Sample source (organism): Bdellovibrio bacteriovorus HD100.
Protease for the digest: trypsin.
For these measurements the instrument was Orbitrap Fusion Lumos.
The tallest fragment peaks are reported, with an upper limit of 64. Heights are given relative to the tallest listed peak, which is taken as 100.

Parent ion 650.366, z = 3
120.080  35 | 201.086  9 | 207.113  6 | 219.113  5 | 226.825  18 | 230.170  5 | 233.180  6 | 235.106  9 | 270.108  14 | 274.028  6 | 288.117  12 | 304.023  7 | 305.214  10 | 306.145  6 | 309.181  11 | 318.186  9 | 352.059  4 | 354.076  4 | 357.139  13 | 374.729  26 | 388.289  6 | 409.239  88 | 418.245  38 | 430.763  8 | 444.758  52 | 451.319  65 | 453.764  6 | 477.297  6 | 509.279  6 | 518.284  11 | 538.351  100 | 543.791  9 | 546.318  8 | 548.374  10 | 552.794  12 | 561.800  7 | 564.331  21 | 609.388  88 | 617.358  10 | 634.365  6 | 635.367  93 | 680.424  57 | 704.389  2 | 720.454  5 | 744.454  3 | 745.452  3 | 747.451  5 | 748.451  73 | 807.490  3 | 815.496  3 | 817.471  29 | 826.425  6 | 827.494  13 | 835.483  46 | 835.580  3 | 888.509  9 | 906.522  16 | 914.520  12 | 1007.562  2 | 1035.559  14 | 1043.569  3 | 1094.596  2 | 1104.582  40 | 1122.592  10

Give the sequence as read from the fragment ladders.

The precursor's neutral mass is 1948.076 Da, given m/z 650.366 and charge 3+.

Here is the y series, read from the C-terminus and starting from water plus a proton (19.018):
y1 451.319: +432.301 = K(+304.21)
y2 538.351: +87.032 = S
y3 609.388: +71.037 = A
y4 680.424: +71.036 = A
y5 827.494: +147.070 = F
y6 914.520: +87.026 = S
y7 1043.569: +129.049 = E
Final y -> MH+: 905.51 = a gap of unknown composition

b series | from N-terminus | start H+ (1.007):
b2 477.297: +476.290 = a gap that could be A + T, after taking off the terminal +304.21
b3 564.331: +87.034 = S
b4 635.367: +71.036 = A
b5 748.451: +113.084 = L/I
b6 835.483: +87.032 = S
b7 906.522: +71.039 = A
b8 1035.559: +129.037 = E
b9 1122.592: +87.033 = S

Reading, N- to C-terminus: {476.290}SALSAESFAASK[TMTpro] (unresolved stretches are given as masses). Any L could be I.

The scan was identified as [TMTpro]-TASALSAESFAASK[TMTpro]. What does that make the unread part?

476.290 = [TMTpro]-TA (calculated 476.292)
Its calculated mass is 1948.076 Da, and the precursor gives 1948.076.

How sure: 99%
Explained peaks:
immonium F 120.080
AE internal 201.086
SF-CO internal 207.113
FA internal 219.113
SF internal 235.106
SAE-H2O internal 270.108
SAE internal 288.117
tag ion 305.214
SFA internal 306.145
y1+ 451.319
b2+ 477.297
y2+ 538.351
b3-H2O+ 546.318
b3+ 564.331
y3+ 609.388
b4-H2O+ 617.358
b4+ 635.367
y4+ 680.424
a5+ 720.454
b5+ 748.451
a6+ 807.490
b6-H2O+ 817.471
y5+ 827.494
b6+ 835.483
b7-H2O+ 888.509
b7+ 906.522
y6+ 914.520
a8+ 1007.562
b8+ 1035.559
y7+ 1043.569
a9+ 1094.596
b9-H2O+ 1104.582
b9+ 1122.592